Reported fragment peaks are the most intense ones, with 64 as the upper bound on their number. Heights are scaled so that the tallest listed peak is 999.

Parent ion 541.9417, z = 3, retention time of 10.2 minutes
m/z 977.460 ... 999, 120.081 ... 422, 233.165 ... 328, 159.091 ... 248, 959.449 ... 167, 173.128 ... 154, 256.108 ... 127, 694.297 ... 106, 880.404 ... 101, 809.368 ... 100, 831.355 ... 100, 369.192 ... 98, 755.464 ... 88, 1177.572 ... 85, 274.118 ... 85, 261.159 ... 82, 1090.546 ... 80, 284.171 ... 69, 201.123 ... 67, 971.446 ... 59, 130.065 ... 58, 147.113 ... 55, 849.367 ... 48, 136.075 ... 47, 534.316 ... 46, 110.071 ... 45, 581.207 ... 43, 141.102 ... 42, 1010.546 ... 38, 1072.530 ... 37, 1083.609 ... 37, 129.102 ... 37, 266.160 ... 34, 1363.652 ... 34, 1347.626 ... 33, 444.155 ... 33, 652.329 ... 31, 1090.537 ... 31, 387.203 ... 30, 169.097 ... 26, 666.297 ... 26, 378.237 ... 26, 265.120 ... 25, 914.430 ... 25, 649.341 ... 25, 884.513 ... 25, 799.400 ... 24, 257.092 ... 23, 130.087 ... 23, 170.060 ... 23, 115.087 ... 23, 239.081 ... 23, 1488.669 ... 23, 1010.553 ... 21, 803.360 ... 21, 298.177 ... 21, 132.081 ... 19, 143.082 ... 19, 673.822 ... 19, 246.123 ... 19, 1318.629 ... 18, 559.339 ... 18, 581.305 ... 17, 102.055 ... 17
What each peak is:
mz,ion
147.113,y(1)
284.171,y(2)
534.316,y(4)
649.341,y(5)
809.368,y(6)
880.404,y(7)
977.460,y(8)
1090.546,y(9)
1177.572,y(10)
1363.652,y(11)
261.159,b(2)
129.102,y(1)-H2O
130.087,y(1)-NH3
266.160,y(2)-H2O
959.449,y(8)-H2O
1072.530,y(9)-H2O
673.822,y(11)-NH3^2
233.165,a(2)
141.102,int(PA-CO)
169.097,int(PA)
173.128,int(SL-CO)
201.123,int(SL)
246.123,int(WS-CO)
256.108,int(WS-H2O)
274.118,int(WS)
298.177,int(SLP)
369.192,int(LWS-H2O)
387.203,int(LWS)
444.155,int(PAC(cam)D)
694.297,int(PAC(cam)DHL)
110.071,H immonium
120.081,F immonium
159.091,W immonium
Ranked matches:
- FLWSLPAC(cam)DHLHK: 0.99
Modified residues: carbamidomethylation on C8
Formula: C76H110N20O18S
Precursor mass error: +0.3 ppm
Explained intensity: 79%
Backbone bonds with an ion: 10 of 12
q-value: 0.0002
Measured neutral mass: 1622.803 Da
Order not fixed by the main ion series: F1-L2, H10-L11

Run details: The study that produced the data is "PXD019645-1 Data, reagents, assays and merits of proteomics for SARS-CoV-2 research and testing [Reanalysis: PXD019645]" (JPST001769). Digestion was done with trypsin. Instrument of acquisition: Orbitrap Fusion Lumos.